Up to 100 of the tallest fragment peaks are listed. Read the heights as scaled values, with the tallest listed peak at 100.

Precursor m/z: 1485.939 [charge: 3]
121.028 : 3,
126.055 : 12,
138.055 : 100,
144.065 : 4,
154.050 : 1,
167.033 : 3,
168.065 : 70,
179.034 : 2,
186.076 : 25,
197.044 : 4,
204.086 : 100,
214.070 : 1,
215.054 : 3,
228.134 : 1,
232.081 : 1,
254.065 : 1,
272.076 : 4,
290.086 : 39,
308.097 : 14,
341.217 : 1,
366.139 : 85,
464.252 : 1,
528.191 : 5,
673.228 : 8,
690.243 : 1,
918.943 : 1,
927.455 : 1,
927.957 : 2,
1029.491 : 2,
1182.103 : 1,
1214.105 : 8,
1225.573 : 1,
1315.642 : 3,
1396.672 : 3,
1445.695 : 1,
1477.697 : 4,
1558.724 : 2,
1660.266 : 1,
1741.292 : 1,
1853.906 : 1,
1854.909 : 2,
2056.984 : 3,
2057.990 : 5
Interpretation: NLINDYVSN[Glycan:HexNAc5Hex6NeuGc2]QTQGM[Oxidation]IK 90%
Elemental formula: C176H287N29O101S
Calculated monoisotopic mass: 4454.7934 Da
Bond coverage: 3 of 15
Organism: Mus musculus
Neutral mass: 4454.795 Da
Residues whose order the peaks leave open: N1-L2, N4-Q12, G13-K16
Fragment annotation: 138.06: oxonium HexNAc fragment, 144.07: oxonium HexNAc fragment, 168.07: oxonium HexNAc-2H2O, 186.08: oxonium HexNAc-H2O, 204.09: oxonium HexNAc, 228.13: b2, 290.09: oxonium NeuGc-H2O, 308.10: oxonium NeuGc, 341.22: b3, 366.14: oxonium HexHexNAc, 464.25: y4, 528.19: oxonium Hex2HexNAc, 927.46: Y0 2+, 927.96: Y0 2+ iso1, 1853.91: Y0, 1854.91: Y0 iso1, 2056.98: Y1, 2057.99: Y1 iso1

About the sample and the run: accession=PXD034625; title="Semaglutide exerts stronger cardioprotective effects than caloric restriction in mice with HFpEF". Sampled organism(s): Mus musculus. The sample: material: blood plasma. Protease used: trypsin. Fragmentation: HCD.